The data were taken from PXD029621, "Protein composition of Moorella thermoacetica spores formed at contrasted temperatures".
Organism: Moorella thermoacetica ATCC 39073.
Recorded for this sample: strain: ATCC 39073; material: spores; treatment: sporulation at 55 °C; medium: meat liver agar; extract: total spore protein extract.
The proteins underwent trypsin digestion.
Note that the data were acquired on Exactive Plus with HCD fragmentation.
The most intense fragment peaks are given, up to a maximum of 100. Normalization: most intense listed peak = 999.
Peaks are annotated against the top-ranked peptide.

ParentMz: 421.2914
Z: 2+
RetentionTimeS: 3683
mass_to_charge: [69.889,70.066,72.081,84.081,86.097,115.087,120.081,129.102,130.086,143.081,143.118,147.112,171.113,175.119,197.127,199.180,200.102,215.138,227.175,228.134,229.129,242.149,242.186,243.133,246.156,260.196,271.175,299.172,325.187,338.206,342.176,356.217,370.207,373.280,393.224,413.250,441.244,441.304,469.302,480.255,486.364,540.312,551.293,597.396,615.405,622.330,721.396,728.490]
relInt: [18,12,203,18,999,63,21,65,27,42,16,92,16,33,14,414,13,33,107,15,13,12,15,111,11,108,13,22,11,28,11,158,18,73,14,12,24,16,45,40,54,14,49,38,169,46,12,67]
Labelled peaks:
147.112	y1 +K
260.196	y2 +L
373.280	y3 +L
486.364	y4 +I
615.405	y5 +E
728.490	y6 +L
227.175	b2 +LL
356.217	b3 +E
469.302	b4 +I
129.102	y1-H2O
130.086	y1-NH3
242.186	y2-H2O
597.396	y5-H2O
338.206	b3-H2O
199.180	a2
441.304	a4
215.138	internal-LE-CO
243.133	internal-LE
84.081	immonium K-NH3
86.097	immonium L/I
Peptide: LLEILLK
Chance of being right: 98%
Close rivals: none found
PTMs: none | Formula: C41H76N8O10 | Mass error: -0.2 ppm | Bonds covered: 6 of 6 | Order not fixed by the main ion series: none
Looks chimeric with: AAGVAAVVAASFAR (3+, m/z 420.91): b2 143.081, y1 175.119, b3 200.102, y2 246.156, b4 299.172, b5 370.207, y3 393.224, b6 441.244, y4 480.255, b7 540.312, y5 551.293, y6 622.330, y7 721.396